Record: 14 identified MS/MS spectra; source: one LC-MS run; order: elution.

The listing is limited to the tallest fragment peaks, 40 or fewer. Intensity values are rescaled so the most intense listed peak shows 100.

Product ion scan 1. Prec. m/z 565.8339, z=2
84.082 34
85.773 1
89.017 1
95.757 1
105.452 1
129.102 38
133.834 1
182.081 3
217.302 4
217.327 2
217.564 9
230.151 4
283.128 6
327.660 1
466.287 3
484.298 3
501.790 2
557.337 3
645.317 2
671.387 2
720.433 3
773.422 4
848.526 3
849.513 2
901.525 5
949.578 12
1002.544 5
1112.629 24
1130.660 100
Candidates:
1. KTKKKYATY - 99%
Fragment matches: p (1130.66), immonium K-NH3 (84.08), b8 (949.58), y2 (283.13), y8 (1002.54), y7 (901.53), b2 (230.15), y6 (773.42), b7 (848.53), y1 (182.08), b8-H2O++ (466.29), y5 (645.32), y8++ (501.79)

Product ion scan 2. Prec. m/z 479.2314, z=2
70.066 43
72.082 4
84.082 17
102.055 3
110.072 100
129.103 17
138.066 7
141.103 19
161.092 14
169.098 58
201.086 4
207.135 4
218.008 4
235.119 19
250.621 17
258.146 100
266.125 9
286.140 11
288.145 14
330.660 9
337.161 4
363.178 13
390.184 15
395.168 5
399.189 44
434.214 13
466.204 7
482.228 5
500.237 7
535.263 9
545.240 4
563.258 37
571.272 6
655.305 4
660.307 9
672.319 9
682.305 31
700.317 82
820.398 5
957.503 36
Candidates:
1. HPAGHAEPAA - 99%
Fragment matches: immonium H (110.07), y3 (258.15), b7 (700.32), internal PA (169.10), b8++ (399.19), immonium P (70.07), internal PAGHAE (563.26), b7-H2O (682.31), b2 (235.12), internal PA-CO (141.10), b5++ (250.62), b8-H2O++ (390.18), y2 (161.09), b3-H2O (288.15), b4 (363.18), internal PAGHA (434.21), b6++ (286.14), a7 (672.32), internal AGH (266.13), b5 (500.24), b6 (571.27), b5-H2O (482.23), y9 (820.40), internal GHAE (395.17), internal AGHA (337.16), internal AE (201.09), immonium E (102.06)

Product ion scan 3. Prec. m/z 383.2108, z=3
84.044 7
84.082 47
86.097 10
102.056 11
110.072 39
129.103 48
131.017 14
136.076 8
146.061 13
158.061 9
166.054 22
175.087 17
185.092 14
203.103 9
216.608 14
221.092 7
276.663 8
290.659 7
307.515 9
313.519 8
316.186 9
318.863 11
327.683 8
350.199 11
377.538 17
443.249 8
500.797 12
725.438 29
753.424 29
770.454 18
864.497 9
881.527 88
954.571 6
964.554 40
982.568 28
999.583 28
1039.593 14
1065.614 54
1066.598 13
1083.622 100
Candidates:
1. RRFHGVKTM(+15.99) - 99%
Fragment matches: b7 (881.53), immonium K-NH3 (84.08), b8-H2O (964.55), immonium H (110.07), b6 (753.42), b8 (982.57), y1 (166.05), p-NH3+++ (377.54), y1-CH4SO (102.06), b7-NH3 (864.50), y2-CH4SO (203.10), b3-NH3 (443.25), b5++ (327.68), b4-NH3++ (290.66), a8 (954.57)

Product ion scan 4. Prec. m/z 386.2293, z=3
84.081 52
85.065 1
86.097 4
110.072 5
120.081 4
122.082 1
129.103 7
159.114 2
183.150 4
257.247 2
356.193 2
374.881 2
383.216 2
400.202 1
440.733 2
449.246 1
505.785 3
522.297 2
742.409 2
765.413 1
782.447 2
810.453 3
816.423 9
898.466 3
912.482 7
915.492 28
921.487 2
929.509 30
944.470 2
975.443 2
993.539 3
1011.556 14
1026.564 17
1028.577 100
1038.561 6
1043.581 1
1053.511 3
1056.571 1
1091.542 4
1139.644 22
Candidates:
1. KVFNRRHSL - 99%
Fragment matches: y8 (1028.58), immonium K-NH3 (84.08), y7 (929.51), y8-NH3 (1011.56), y7-NH3 (912.48), immonium H (110.07), immonium L/I (86.10), immonium F (120.08), y8-H2O++ (505.79), y6 (782.45), y3 (356.19), y6-NH3++ (383.22), y6-NH3 (765.41)

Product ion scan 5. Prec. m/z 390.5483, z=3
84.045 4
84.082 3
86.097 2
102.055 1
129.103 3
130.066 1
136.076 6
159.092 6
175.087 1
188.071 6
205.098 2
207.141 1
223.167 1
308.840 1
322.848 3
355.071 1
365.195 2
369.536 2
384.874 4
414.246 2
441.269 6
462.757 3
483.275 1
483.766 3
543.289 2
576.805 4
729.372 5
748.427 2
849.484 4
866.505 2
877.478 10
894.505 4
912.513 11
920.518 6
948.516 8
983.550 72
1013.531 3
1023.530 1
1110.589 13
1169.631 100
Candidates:
1. RQRPAREAW - 99%
Fragment matches: p (1169.63), b7-NH3 (877.48), b8-NH3 (948.52), b3 (441.27), immonium W (159.09), y6 (729.37), immonium E-H2O (84.05), p-NH3+++ (384.87), b7 (894.51), y8 (1013.53), a7 (866.51), y1 (205.10), immonium E (102.06), b8++ (483.28)

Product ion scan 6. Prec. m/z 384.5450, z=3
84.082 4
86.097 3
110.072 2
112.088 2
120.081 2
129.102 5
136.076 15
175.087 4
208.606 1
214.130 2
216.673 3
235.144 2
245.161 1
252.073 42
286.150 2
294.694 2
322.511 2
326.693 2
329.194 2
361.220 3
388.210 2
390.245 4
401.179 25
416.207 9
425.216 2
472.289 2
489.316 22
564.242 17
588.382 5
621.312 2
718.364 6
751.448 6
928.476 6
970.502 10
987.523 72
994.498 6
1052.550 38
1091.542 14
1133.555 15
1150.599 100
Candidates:
1. REDYVKRSV - 99%
Fragment matches: b3 (401.18), y4 (489.32), b4 (564.24), immonium Y (136.08), y6 (751.45), y5 (588.38), immonium K-NH3 (84.08), y3 (361.22), b2 (286.15), y4-NH3 (472.29), immonium R-NH3 (112.09), y5++ (294.69), y4++ (245.16)

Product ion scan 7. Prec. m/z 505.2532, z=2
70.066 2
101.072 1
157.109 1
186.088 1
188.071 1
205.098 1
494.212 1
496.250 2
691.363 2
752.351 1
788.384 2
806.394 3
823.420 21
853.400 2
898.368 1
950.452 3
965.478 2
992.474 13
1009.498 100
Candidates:
1. RTYGGRGGW - 90%
Fragment matches: p (1009.50), y8 (853.40), b8-NH3 (788.38), p-H2O++ (496.25), b6 (691.36), y7 (752.35), y1 (205.10)

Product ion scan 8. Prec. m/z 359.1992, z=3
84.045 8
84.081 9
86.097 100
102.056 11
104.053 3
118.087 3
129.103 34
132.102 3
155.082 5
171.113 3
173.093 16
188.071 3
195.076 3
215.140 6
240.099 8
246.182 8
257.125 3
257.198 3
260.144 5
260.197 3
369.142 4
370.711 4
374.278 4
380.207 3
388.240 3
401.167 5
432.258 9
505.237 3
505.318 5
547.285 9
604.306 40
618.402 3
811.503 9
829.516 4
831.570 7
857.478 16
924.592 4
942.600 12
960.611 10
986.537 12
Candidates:
1. AEQEIMKKV - 99%
Fragment matches: immonium L/I (86.10), a2 (173.09), y8-H2O (986.54), immonium E (102.06), immonium K-NH3 (84.08), y2 (246.18), immonium E-H2O (84.05), y4 (505.32), internal MK (260.14), y3 (374.28), immonium M (104.05), internal KK (257.20), y5 (618.40), y1 (118.09), internal MKK (388.24)

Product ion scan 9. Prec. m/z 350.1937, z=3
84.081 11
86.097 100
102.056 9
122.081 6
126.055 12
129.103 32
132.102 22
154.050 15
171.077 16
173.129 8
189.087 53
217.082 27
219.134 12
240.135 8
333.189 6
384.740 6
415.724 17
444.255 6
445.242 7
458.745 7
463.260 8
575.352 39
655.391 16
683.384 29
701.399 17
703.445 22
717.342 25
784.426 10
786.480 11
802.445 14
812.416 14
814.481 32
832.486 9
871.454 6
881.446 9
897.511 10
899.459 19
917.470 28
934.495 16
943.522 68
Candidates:
1. SEEKSRLSI - 99%
Fragment matches: immonium L/I (86.10), y8-H2O (943.52), a2 (189.09), y5 (575.35), y7-H2O (814.48), b8 (917.47), b2 (217.08), y1 (132.10), y6 (703.45), b8-H2O (899.46), b7++ (415.72), y2 (219.13), immonium K-NH3 (84.08), immonium E (102.06), y7 (832.49), internal SRLS (444.26)

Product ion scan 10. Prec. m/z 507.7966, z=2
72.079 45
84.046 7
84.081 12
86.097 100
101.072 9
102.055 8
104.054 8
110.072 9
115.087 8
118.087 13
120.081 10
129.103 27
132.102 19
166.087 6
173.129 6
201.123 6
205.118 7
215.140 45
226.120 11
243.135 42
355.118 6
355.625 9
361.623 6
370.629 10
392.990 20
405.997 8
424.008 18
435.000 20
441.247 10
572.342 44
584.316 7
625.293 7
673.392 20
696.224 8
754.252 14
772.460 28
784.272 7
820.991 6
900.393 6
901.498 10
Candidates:
1. IEVTPQSKI - 99%
Fragment matches: immonium L/I (86.10), immonium V (72.08), a2 (215.14), y5 (572.34), b2 (243.14), y7 (772.46), y6 (673.39), y1 (132.10), immonium K-NH3 (84.08), internal PQ (226.12), internal PQSK (441.25), y8 (901.50), immonium Q (101.07), immonium E (102.06), immonium E-H2O (84.05), internal VT-CO (173.13), internal VT (201.12)

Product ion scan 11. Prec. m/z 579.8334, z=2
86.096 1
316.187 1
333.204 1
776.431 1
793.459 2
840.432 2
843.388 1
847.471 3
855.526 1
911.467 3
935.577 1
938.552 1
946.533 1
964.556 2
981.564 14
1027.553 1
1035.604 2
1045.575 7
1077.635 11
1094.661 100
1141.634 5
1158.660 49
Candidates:
1. RM(+15.99)FHIRAVI - 90%
Fragment matches: p (1158.66), b7-NH3 (911.47), b6-NH3 (840.43), b6-CH4SO (793.46), y8-CH4SO (938.55), immonium L/I (86.10), b8 (1027.55), y7 (855.53)

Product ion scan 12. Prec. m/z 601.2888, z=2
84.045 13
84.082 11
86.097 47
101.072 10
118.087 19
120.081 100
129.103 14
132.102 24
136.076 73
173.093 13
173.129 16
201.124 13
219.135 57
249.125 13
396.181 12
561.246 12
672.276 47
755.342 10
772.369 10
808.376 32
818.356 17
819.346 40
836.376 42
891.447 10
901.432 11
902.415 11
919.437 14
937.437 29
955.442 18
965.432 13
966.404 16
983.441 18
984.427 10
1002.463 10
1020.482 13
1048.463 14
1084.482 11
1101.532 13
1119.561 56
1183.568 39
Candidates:
1. QEM(+15.99)RQFFTV - 99%
Fragment matches: immonium F (120.08), y2 (219.14), b5-NH3 (672.28), b6 (836.38), b6-NH3 (819.35), a6 (808.38), y1 (118.09), a7 (955.44), b7 (983.44), b6-H2O (818.36), b7-NH3 (966.40), internal FT (249.13), b7-H2O (965.43), immonium E-H2O (84.05), y2-H2O (201.12), b4 (561.25), b8 (1084.48), a1 (101.07)

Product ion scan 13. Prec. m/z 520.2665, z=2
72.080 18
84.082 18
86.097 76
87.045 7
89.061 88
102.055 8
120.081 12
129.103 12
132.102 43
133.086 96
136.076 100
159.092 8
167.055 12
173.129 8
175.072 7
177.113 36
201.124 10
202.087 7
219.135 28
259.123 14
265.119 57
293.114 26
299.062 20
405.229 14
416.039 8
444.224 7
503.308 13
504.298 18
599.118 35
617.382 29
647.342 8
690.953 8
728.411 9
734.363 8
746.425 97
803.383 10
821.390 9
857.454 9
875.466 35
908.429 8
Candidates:
1. KAFNWSSSL - 99%
Fragment matches: immonium L/I (86.10), y1 (132.10), y2 (219.14), immonium K-NH3 (84.08), immonium F (120.08), b7-H2O (803.38), y2-H2O (201.12), b7 (821.39), b6 (734.36), immonium W (159.09), b8 (908.43), b4-NH3 (444.22)

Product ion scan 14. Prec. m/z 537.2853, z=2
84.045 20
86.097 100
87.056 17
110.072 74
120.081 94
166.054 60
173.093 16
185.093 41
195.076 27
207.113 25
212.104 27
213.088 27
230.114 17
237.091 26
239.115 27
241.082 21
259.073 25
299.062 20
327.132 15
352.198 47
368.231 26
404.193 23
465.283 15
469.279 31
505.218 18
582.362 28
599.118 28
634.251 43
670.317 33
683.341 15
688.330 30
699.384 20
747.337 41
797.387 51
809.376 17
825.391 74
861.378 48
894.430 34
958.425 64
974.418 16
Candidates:
1. QESFITHIV - 90%
Fragment matches: immonium L/I (86.10), immonium F (120.08), b7-H2O (825.39), immonium H (110.07), internal ITH (352.20), y4 (469.28), b6-H2O (688.33), y5 (582.36), y3 (368.23), b2-NH3 (241.08), immonium E-H2O (84.05), a2 (230.11), internal ITHI (465.28), b3-H2O (327.13)

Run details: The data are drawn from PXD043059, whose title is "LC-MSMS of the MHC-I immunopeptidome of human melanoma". The specimen is from Homo sapiens. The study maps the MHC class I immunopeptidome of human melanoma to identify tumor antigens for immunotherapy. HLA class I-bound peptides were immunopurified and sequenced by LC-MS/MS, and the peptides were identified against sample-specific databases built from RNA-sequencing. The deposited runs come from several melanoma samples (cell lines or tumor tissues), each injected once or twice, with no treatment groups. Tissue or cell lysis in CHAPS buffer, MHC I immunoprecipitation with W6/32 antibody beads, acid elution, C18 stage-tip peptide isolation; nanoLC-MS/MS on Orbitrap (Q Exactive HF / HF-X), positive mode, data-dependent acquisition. No protease was used to prepare these peptides.